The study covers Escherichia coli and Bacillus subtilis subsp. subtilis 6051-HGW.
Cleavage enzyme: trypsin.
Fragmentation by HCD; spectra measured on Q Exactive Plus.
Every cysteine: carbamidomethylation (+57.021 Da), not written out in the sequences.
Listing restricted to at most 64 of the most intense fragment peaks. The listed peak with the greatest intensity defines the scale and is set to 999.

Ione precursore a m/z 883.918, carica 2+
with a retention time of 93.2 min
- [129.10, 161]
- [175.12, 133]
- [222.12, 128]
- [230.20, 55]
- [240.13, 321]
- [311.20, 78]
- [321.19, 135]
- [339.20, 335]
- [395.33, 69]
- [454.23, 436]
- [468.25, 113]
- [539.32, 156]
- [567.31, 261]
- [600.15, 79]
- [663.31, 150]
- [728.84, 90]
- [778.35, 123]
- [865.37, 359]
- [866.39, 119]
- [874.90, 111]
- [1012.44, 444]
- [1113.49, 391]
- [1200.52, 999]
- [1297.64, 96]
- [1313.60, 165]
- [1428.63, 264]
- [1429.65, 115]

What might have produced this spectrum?
[-17.0265]-QKVDLSTFSDEEVMR (almost certain)

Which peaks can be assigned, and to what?
175.12 = y1 +R, 663.31 = y5, 865.37 = y7 +SD, 1012.44 = y8 +F, 1113.49 = y9 +T, 1200.52 = y10 +S, 1313.60 = y11 +L, 1428.63 = y12 +D, 240.13 = b2 +[-17.0265]-QK, 339.20 = b3 +V, 454.23 = b4 +D, 567.31 = b5 +L, 222.12 = b2-H2O, 321.19 = b3-H2O, 311.20 = a3, 539.32 = a5, 874.90 = parent-H2O++

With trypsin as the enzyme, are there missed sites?
Cleavage was missed after K2, for a total of 1.

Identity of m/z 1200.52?
m/z 1200.52 = y10; the last 10 residues (STFSDEEVMR), charge 1+.